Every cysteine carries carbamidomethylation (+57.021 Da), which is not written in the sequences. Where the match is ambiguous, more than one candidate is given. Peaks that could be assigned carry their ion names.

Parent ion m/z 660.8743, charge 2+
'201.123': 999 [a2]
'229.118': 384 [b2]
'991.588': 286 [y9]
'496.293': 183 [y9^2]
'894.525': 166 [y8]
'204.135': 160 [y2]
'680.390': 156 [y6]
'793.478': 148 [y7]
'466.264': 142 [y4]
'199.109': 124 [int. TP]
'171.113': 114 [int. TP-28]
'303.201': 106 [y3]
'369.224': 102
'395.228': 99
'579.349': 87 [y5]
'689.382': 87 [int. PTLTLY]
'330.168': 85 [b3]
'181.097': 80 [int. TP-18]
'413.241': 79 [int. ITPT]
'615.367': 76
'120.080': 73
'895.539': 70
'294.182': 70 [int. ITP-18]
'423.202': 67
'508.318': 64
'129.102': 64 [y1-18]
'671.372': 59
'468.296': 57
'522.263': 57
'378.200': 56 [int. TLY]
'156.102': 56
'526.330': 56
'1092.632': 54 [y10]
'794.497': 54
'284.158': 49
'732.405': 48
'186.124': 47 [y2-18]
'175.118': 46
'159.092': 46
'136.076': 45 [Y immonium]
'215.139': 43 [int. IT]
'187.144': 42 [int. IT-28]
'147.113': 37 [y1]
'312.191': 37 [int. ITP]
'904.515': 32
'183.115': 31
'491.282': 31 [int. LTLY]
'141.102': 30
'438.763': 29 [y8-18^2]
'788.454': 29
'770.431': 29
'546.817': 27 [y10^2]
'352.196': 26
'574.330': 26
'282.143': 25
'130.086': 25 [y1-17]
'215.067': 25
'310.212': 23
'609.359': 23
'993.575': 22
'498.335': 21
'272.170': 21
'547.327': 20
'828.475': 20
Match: DITPTLTLYVGK
Probability correct: 99%
Close rivals: nothing close
Molecular formula: C61H101N13O19
Calculated mass: 1319.7337 Da
Precursor mass error: +0.3 ppm
Intensity explained: 73%
Bond coverage: 10 of 11
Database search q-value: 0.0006
Protein: Haptoglobin (Hp, Q61646)
Protein positions: 157-168
Species: Mus musculus
Neutral mass: 1319.734 Da
Residues the ladder does not order: D1-I2

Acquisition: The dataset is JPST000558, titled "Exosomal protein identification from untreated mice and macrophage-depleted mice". The sample originates from Mus musculus. Exosomes isolated from mouse plasma; proteomic LC-MS/MS on a Q Exactive. Sample conditions: material: plasma-derived exosomes; treatment: untreated. The proteins were cleaved with trypsin. Instrument | Q Exactive.